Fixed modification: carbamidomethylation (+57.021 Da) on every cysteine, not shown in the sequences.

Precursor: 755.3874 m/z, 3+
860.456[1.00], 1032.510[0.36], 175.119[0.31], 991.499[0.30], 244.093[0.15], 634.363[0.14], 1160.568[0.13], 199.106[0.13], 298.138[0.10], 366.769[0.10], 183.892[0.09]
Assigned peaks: 175.119: y1, 634.363: y6, 860.456: y8, 991.499: y9, 1032.510: b10, 1160.568: b11, 244.093: internal DQ, 298.138: internal PEA
Peptide matches: {"ARFEAGATLDQLMPEAFAAVR": "highly likely, 90%"}
Chemical formula: C100H158N28O30S
Precursor mass error: -0.7 ppm
Backbone bonds with an ion: 6 of 20

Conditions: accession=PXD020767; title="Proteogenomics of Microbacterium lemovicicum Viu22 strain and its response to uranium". This sample is of Microbacterium sp. LEw-1055 origin. Recorded for this sample: strain: Viu22. The proteins underwent trypsin digestion. Instrument of acquisition: Q Exactive HF.